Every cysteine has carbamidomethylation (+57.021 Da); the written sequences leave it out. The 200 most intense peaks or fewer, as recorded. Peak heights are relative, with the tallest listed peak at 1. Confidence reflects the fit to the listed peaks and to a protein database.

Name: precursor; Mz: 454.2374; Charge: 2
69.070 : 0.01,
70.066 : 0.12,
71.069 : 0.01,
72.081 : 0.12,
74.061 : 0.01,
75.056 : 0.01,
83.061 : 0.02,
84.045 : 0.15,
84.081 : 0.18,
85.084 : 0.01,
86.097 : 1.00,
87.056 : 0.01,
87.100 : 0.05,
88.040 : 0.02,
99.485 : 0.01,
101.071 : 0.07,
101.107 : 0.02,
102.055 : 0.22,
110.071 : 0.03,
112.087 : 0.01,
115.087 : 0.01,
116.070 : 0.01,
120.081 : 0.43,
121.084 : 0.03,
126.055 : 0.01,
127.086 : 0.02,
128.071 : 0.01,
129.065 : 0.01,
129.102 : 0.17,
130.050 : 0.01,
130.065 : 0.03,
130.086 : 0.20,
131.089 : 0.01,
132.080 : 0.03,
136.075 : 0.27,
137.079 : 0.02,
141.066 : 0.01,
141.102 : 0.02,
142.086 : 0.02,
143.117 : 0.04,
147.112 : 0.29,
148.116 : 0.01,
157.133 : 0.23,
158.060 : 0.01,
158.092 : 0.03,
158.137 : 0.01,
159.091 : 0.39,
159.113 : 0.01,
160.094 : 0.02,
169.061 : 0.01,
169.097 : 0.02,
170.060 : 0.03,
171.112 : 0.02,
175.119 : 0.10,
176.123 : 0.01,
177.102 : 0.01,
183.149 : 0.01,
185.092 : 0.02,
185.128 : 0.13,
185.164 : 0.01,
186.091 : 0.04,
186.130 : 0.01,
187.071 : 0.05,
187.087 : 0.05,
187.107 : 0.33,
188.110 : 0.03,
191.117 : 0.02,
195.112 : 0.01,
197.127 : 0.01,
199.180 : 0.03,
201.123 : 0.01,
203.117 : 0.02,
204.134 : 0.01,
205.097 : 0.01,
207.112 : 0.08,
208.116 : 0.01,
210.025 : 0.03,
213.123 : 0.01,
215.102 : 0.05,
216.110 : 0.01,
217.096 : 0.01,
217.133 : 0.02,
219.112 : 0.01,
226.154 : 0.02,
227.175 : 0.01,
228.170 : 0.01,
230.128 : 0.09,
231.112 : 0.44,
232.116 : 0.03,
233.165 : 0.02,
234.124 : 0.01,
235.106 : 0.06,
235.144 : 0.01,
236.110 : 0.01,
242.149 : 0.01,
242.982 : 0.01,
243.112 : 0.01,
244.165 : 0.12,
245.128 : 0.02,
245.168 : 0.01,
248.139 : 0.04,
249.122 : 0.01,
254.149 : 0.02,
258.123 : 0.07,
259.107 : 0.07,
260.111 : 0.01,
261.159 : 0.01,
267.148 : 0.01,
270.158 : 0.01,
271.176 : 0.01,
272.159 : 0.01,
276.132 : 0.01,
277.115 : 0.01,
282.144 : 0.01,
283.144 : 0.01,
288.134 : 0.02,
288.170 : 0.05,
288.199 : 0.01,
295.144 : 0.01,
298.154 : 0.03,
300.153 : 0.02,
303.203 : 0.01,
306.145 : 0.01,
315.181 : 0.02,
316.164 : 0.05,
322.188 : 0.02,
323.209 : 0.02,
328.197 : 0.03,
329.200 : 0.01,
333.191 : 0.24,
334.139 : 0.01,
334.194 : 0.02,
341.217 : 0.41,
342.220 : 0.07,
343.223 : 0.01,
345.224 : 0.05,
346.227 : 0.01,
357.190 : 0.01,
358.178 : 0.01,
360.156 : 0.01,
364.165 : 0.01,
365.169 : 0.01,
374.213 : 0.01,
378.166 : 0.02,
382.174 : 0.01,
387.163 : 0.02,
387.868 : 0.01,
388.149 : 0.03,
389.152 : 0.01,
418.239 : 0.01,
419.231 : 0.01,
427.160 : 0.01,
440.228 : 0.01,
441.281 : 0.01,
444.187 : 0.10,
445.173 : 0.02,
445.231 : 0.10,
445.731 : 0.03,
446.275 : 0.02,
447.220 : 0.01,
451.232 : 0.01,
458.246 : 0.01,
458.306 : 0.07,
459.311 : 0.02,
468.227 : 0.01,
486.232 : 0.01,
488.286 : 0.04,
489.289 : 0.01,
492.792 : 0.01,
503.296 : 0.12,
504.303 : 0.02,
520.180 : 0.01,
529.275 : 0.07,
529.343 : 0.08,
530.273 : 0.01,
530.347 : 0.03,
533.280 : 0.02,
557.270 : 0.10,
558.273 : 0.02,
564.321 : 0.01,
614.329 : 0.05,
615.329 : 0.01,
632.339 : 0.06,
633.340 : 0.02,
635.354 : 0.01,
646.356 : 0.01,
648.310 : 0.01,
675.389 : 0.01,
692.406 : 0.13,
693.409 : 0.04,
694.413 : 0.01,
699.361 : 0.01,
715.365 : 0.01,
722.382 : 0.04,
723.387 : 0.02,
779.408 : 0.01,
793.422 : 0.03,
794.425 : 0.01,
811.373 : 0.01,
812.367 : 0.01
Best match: QFEGLWK (confidence 99%)
Formula: C44H62N10O11
Explained intensity: 50%
Cleavages seen: 6 of 6
Precursor neutral mass: 906.460 Da
Stretches of unproven order: none
Interpreted peaks: 86.10 (Imm-L/I), 120.08 (Imm-F), 159.09 (Imm-W), 147.11 (y1), 333.19 (y2), 102.06 (Imm-E), 130.09 (y1-NH3), 84.08 (Imm-K-NH3), 129.10 (y1-H2O), 84.05 (Imm-E-H2O), 503.30 (y4), 445.23 (precursor-H2O++), 444.19 (b4-H2O), 557.27 (b5-H2O), 258.12 (b2-H2O), 101.07 (a1), 259.11 (b2-NH3), 632.34 (y5), 187.07 (int(EG)), 614.33 (y5-H2O), 87.10 (Imm-L/I isotope), 316.16 (y2-NH3), 248.14 (a2), 143.12 (int(GL-CO)), 445.73 (precursor-H2O++ isotope), 388.15 (b3-NH3), 121.08 (Imm-F isotope), 445.17 (b4-NH3), 315.18 (y2-H2O), 334.19 (y2 isotope), 160.09 (Imm-W isotope), 558.27 (b5-H2O isotope), 504.30 (y4 isotope), 446.28 (y3), 387.16 (b3-H2O), 171.11 (int(GL)), 101.11 (Imm-K), 300.15 (int(EGL)), 633.34 (y5 isotope), 779.41 (y6), 615.33 (y5-H2O isotope), 486.23 (int(EGLW)), 249.12 (int(FE-CO)), 334.14 (int(FEG)), 260.11 (b2-NH3 isotope), 131.09 (y1-NH3 isotope), 169.06 (int(EG-H2O)), 357.19 (int(GLW)), 148.12 (y1 isotope), 277.12 (int(FE)), 282.14 (int(EGL-H2O)), 389.15 (b3-NH3 isotope), 85.08 (Imm-K-NH3 isotope), 276.13 (b2), 447.22 (int(FEGL))

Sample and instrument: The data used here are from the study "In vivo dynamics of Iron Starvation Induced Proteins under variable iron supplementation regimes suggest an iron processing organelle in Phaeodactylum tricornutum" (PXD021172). Material from Phaeodactylum tricornutum was analysed. Sample details: material: cells. The proteins underwent trypsin digestion. Instrument of acquisition: Q Exactive Plus.